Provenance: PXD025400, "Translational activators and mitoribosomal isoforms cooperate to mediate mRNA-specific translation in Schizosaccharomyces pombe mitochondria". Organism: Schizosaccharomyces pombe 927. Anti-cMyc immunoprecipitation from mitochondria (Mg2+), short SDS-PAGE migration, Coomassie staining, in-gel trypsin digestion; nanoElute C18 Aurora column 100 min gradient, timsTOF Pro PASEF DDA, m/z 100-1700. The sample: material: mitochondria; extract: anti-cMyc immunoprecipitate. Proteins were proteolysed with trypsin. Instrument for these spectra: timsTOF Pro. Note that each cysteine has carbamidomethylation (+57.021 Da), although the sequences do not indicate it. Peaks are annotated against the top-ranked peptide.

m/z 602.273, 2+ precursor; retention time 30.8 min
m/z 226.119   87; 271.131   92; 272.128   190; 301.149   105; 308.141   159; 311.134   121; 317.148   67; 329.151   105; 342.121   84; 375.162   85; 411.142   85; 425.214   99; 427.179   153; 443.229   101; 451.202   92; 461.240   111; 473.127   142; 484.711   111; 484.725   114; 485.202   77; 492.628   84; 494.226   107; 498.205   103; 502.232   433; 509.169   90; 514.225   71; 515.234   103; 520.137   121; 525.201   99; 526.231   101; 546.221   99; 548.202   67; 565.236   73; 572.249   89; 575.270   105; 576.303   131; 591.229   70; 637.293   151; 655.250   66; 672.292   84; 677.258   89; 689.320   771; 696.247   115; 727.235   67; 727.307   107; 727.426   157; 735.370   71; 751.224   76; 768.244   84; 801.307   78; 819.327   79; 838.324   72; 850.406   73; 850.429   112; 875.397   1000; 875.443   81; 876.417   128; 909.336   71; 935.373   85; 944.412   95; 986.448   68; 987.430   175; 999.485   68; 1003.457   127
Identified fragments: 461.240 = y4 | 575.270 = y5 +N | 689.320 = y6 +N | 875.397 = y7 +W | 1003.457 = y8 +Q | 502.232 = y8 2+ | 329.151 = b3 +AEQ | 515.234 = b4 +W | 443.229 = y4-H2O | 672.292 = y6-NH3 | 986.448 = y8-NH3 | 311.134 = b3-H2O | 498.205 = b4-NH3 | 301.149 = a3
Leading candidate: AEQWNNEANK
Conf.: almost certain
PTMs: none | Elemental formula: C50H74N16O19 | Theoretical neutral mass: 1202.5316 Da | Matched intensity: 40% | Bond coverage: 5 of 9 | Protein match: Uncharacterized membrane protein C16E9.09c (SPBC16E9.09c, O14324) | Species: Schizosaccharomyces pombe | Observed mass: 1202.531 Da | Residues the ladder does not order: A1-E2, E7-K10